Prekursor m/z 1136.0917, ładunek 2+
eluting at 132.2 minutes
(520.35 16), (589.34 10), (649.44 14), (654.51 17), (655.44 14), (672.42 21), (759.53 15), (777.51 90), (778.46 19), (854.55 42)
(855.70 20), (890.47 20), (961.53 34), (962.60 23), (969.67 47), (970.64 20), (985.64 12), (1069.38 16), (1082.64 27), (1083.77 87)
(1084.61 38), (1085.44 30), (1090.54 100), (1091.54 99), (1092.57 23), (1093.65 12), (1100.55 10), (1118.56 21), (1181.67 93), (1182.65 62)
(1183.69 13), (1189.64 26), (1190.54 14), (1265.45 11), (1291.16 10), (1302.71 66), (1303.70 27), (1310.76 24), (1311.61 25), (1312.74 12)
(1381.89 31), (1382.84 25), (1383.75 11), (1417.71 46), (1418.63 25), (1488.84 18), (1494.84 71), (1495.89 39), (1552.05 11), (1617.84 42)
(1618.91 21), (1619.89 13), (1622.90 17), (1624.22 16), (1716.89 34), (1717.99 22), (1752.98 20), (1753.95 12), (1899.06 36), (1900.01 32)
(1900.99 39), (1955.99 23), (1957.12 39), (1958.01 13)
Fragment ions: 520.35 [y5], 649.44 [y6 +E], 777.51 [y7 +Q], 890.47 [y8 +L], 961.53 [y9 +A], 1090.54 [y10 +E], 1189.64 [y11 +V], 1302.71 [y12 +L], 1417.71 [y13 +D], 1488.84 [y14 +A], 1617.84 [y15 +E], 1716.89 [y16 +V], 654.51 [b7], 854.55 [b9 +EA], 969.67 [b10 +D], 1082.64 [b11 +L], 1181.67 [b12 +V], 1310.76 [b13 +E], 1381.89 [b14 +A], 1494.84 [b15 +L], 1622.90 [b16 +Q], 1899.06 [b18 +EF], 1955.99 [b19 +G], 778.46 [y7 M+1], 855.70 [b9 M+1], 962.60 [y9 M+1], 970.64 [b10 M+1], 1182.65 [b12 M+1], 1190.54 [y11 M+1], 1303.70 [y12 M+1], 1311.61 [b13 M+1], 1382.84 [b14 M+1], 1418.63 [y13 M+1], 1495.89 [b15 M+1], 1618.91 [y15 M+1], 1717.99 [y16 M+1], 1900.01 [b18 M+1]
Interpretation: GLIDGVVEADLVEALQEFGPIS
Estimated confidence: very high, 99%
Modifications: none | Calculated mass: 2270.1682 Da | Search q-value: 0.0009 | From protein: Heterogeneous nuclear ribonucleoprotein L (HNRNPL, P14866) | Location: 108-129 | Organism: Homo sapiens | Neutral mass: 2270.169 Da | Peptide ends: one end was not made by the enzyme | Order taken from the database: G1-V6, P20-S22

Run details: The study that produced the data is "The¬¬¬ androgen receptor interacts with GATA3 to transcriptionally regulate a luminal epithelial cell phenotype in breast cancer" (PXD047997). Sample from Homo sapiens. The sample: material: breast cancer cell line chromatin; extract: chromatin immunoprecipitation (RIME). Digested with trypsin. Fragmentation: CID; instrument: LTQ Orbitrap Velos. Fragment masses are of low resolution, good to about 0.5 m/z.